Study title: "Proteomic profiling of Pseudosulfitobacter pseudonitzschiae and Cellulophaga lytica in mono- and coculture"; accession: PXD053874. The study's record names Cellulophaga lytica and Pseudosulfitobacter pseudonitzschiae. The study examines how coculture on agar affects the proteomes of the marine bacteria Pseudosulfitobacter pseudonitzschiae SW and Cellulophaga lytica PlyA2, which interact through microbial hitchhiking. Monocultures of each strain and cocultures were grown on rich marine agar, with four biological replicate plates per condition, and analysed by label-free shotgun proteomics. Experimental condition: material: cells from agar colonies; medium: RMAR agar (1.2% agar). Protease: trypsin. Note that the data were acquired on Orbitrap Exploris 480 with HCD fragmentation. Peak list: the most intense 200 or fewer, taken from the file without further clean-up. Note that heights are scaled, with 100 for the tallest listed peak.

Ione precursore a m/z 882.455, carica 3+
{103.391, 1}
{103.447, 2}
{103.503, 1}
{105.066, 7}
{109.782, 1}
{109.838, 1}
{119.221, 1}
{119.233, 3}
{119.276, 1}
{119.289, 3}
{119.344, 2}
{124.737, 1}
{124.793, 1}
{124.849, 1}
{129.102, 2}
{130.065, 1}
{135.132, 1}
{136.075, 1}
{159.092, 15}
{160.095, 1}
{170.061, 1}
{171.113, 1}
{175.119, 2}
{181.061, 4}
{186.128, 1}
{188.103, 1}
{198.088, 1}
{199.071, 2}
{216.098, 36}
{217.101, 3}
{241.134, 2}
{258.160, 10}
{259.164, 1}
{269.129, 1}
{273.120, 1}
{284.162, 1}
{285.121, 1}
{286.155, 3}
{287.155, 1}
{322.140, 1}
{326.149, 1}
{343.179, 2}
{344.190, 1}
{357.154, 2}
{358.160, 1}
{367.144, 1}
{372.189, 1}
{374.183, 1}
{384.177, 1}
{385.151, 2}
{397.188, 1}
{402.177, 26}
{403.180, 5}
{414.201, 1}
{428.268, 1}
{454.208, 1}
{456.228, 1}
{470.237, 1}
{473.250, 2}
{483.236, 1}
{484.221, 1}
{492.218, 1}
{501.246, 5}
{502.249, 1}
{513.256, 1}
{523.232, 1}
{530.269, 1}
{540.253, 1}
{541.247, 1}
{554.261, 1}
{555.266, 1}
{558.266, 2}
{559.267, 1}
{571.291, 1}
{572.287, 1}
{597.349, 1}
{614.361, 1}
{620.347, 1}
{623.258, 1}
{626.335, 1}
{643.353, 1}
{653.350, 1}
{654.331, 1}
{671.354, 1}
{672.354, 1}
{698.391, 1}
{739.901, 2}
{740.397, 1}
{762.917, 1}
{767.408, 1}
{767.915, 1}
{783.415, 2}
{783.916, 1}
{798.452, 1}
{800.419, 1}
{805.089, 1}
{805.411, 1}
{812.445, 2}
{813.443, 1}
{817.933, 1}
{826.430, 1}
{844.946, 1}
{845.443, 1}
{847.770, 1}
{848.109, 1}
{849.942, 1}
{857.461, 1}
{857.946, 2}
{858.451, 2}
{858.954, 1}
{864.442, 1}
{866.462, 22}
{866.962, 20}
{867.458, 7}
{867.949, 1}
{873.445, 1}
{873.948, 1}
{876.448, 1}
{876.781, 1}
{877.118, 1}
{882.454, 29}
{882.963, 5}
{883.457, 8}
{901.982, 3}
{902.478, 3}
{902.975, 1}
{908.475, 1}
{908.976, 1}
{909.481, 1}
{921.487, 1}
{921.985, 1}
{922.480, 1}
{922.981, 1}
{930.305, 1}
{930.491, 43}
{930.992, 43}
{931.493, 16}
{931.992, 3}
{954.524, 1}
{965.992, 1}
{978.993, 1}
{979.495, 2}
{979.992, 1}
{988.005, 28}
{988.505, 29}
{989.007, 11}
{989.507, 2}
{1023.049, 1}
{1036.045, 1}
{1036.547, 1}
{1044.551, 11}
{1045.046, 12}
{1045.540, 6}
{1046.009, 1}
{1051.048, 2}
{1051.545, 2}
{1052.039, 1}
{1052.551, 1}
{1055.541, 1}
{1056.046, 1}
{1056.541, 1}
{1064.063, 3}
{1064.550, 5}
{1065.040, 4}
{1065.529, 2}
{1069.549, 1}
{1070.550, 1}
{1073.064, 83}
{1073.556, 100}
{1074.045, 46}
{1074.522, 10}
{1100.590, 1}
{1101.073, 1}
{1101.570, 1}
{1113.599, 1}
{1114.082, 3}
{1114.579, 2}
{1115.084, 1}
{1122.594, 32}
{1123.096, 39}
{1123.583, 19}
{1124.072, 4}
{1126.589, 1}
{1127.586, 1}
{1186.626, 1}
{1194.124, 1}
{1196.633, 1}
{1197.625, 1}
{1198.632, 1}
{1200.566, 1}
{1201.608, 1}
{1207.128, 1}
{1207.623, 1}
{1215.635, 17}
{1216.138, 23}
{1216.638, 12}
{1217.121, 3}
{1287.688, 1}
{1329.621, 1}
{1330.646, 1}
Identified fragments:
ion	m/z
y1+ +R	175.119
y13++	767.408
y14++ +T	817.933
y15++ +P	866.462
y16++ +A	901.982
y17++ +G	930.491
y18++ +D	988.005
y19++ +L	1044.551
y20++ +G	1073.064
y21++ +V	1122.594
y22++ +W	1215.635
b2+ +SQ	216.098
b3+ +W	402.177
b4+ +V	501.246
b5+ +G	558.266
b6+ +L	671.354
y5-NH3+	597.349
y6-NH3+	698.391
y7-NH3+	812.445
y10-NH3+	1186.626
y11-NH3+	1287.688
y15-H2O++	857.461
y15-NH3++	857.946
y17-H2O++	921.487
y17-NH3++	921.985
y18-H2O++	978.993
y18-NH3++	979.495
y20-H2O++	1064.063
y20-NH3++	1064.550
y21-NH3++	1114.082
y22-NH3++	1207.128
b2-H2O+	198.088
b2-NH3+	199.071
b3-NH3+	385.151
b4-H2O+	483.236
b4-NH3+	484.221
b5-H2O+	540.253
b5-NH3+	541.247
b6-NH3+	654.331
a2+	188.103
a3+	374.183
a4+	473.250
a5+	530.269
a6+	643.353
precursor-H2O+++	876.448
precursor+++	882.454
int(GL)	171.113
int(WV-CO)	258.160
int(PVS)	284.162
int(WV)	286.155
int(WVG)	343.179
W immonium	159.092
W immonium 13C	160.095
b2+ 13C	217.101
int(WV-CO) 13C	259.164
int(WV) 13C	287.155
b3+ 13C	403.180
b4+ 13C	502.249
b5+ 13C	559.267
b6+ 13C	672.354
y13++ 13C	767.915
y7-NH3+ 13C	813.443
y15-NH3++ 13C	858.451
y15-NH3++ 13C2	858.954
y15++ 13C	866.962
y15++ 13C2	867.458
precursor-H2O+++ 13C	876.781
precursor-H2O+++ 13C2	877.118
y16++ 13C	902.478
y16++ 13C2	902.975
y17-NH3++ 13C	922.480
y17-NH3++ 13C2	922.981
y17++ 13C	930.992
y17++ 13C2	931.493
y17++ 13C3	931.992
y18-NH3++ 13C	979.992
y18++ 13C	988.505
y18++ 13C2	989.007
y18++ 13C3	989.507
y19++ 13C	1045.046
y19++ 13C2	1045.540
y21-NH3++ 13C	1114.579
y21-NH3++ 13C2	1115.084
y21++ 13C	1123.096
y22-NH3++ 13C	1207.623
y22++ 13C	1216.138
y22++ 13C2	1216.638
Peptide matches:
#1 SQWVGLDGAPTTQTLNFNTPVSRR [0.90]
Mods: none; Backbone bonds with an ion: 11 of 23; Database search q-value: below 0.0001; Species: Cellulophaga lytica; Order not fixed by the main ion series: S1-Q2, T12-R23